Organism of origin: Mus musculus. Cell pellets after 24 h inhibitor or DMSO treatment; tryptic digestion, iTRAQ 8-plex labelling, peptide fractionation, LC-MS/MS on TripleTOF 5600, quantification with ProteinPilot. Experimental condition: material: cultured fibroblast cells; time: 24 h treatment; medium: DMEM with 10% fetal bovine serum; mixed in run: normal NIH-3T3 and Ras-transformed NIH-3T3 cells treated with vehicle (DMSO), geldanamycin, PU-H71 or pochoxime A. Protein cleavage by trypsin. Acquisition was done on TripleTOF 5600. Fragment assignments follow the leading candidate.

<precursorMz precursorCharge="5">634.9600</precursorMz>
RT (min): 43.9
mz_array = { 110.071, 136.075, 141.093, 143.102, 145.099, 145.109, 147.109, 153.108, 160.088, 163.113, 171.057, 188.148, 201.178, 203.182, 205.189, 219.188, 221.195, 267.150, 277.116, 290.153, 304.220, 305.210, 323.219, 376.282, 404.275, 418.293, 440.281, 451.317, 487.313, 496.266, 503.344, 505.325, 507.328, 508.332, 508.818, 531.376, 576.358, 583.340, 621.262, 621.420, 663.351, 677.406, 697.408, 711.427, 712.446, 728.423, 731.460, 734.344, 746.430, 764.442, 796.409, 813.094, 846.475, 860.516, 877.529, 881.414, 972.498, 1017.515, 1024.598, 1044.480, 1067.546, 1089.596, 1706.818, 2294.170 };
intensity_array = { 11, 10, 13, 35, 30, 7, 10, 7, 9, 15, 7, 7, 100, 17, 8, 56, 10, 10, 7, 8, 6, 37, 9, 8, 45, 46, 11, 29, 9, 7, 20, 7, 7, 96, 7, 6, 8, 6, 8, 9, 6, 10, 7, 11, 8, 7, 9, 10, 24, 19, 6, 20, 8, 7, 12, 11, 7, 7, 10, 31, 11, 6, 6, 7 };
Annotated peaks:
  451.317 y1 +K(itraq8)
  508.332 y2 +G
  621.420 y3 +L
  404.275 b1 +(itraq8)-V
  503.344 b2 +V
  731.460 b4 +LD
  846.475 b5 +D
  697.408 b7²⁺ +K(itraq8)D
  813.094 b15³⁺
  376.282 a1
  136.075 imm. Y
  305.210 intact tag
Peptide candidates:
* (itraq8)-VVLDDK(itraq8)DYFLFRDSDILGK(itraq8) - 0.99
Modifications: an iTRAQ 8-plex tag on the N-terminus, an iTRAQ 8-plex tag on K6 and an iTRAQ 8-plex tag on K19 | Calculated monoisotopic mass: 3169.7791 Da | Mass error: -4.9 ppm | Intensity explained: 29% | Precursor neutral mass: 3169.764 Da | Order not shown by the fragments: L3-D4, K6-D7, Y8-D15